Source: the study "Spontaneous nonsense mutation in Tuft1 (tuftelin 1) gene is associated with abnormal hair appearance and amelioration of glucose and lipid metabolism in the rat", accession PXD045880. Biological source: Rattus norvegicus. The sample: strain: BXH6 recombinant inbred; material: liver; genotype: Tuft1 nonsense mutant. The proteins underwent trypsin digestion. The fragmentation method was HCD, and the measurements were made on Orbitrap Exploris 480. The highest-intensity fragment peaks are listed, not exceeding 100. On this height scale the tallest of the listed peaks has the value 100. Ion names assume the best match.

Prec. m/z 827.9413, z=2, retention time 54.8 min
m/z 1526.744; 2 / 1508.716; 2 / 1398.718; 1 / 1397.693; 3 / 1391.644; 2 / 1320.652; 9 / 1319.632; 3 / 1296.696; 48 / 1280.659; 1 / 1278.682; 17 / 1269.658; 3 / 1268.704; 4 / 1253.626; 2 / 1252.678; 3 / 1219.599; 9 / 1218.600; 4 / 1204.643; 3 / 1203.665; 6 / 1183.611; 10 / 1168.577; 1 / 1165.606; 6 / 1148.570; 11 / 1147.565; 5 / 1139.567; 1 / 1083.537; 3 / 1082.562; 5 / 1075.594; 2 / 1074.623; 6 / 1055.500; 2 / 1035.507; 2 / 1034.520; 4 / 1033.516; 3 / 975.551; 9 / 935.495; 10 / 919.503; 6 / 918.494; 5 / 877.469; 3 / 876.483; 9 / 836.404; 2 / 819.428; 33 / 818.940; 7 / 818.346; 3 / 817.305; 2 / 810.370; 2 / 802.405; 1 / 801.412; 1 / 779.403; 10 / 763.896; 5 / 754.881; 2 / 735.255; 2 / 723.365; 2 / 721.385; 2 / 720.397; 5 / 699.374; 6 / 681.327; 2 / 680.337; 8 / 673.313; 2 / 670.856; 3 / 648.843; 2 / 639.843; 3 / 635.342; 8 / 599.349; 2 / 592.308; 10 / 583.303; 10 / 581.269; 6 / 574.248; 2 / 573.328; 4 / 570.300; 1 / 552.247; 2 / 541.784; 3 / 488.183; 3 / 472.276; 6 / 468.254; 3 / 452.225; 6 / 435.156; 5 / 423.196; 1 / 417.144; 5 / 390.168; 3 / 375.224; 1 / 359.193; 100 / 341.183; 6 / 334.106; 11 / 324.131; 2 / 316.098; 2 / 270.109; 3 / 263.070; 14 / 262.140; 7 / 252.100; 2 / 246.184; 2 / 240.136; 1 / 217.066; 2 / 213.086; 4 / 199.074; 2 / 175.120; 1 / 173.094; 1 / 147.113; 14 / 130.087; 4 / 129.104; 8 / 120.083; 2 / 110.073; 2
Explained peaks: Imm-H 110.073; Imm-F 120.083; y1-NH3 130.087; y1 147.113; internal-PD 213.086; b2-H2O 240.136; y2 262.140; internal-EGH 324.131; y3-H2O 341.183; y3 359.193; internal-GHEV 423.196; b4 452.225; b9(2+) 468.254; y4 472.276; b10(2+) 541.784; y5 573.328; b5 581.269; b11-H2O(2+) 583.303; b11(2+) 592.308; b12-H2O(2+) 639.843; b6 680.337; y13(2+) 699.374; y6 720.397; y14(2+) 763.896; b7 779.403; p-H2O(2+) 818.940; p-NH3(2+) 819.428; y8 876.483; b9 935.495; y9 975.551; y10 1074.623; b10 1082.562; b11-H2O 1165.606; b11 1183.611; y11 1203.665; a12 1268.704; b12-H2O 1278.682; b12 1296.696
Proposed peptide: KEGHEVVGVFTIPDK
How sure: very strong
Chemical formula: C75H119N19O23; Error: -2.8 ppm; Intensity explained: 67%; Stretches of unproven order: G3-H4, G8-V9
Probably mixed in: M[Oxidation]DATANDVPSPYEVK, 2+, precursor 826.88. Ions: y2 246.184; b2 263.070; b3 334.106; y3 375.224; b4 435.156; y5 635.342; y8 918.494; y9 1033.516; y10 1147.565; y11 1218.600